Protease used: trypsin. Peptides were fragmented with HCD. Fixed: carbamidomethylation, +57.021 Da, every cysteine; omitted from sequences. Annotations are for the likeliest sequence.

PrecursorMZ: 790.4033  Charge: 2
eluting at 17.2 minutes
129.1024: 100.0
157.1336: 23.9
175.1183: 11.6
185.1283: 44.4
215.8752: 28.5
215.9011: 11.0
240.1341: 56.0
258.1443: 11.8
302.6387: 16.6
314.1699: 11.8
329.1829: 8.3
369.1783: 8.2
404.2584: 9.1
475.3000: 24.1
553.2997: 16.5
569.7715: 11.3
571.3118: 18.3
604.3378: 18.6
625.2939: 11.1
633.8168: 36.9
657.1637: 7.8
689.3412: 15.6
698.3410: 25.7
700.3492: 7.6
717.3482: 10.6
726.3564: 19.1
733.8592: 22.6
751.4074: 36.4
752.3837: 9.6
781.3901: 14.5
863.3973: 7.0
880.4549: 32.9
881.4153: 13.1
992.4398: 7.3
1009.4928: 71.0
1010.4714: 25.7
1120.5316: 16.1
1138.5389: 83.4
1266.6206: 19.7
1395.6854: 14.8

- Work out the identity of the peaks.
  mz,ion
129.1024,y1-18
1138.5389,y9
1009.4928,y8
240.1341,int EK-18
185.1283,b2
633.8168,y10^2
751.4074,y6
880.4549,y7
698.3410,y11^2
475.3000,y4
157.1336,a2
733.8592,y12^2
1266.6206,y10
604.3378,y5
571.3118,b5
553.2997,b5-18
1120.5316,y9-18
689.3412,y11-18^2
1395.6854,y11
781.3901,parent-18^2
314.1699,b3
258.1443,int EK
569.7715,y9^2
717.3482,b12^2
404.2584,y3
329.1829,int AEK
700.3492,b6

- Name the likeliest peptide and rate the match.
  {"LAEKEEEFEATRK": "99%"}

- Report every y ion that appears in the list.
  y3, y4, y5, y6, y7, y8, y9, y10, y11 and y12.

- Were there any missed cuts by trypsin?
  Yes: after K4 and R12 (2 in all).

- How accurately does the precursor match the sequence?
  Compared with the calculated m/z (790.4018), the error amounts to +2.0 ppm.

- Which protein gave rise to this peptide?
  Myosin heavy chain (EmuJ_000920900, A0A068YE18), residues 1561 to 1573.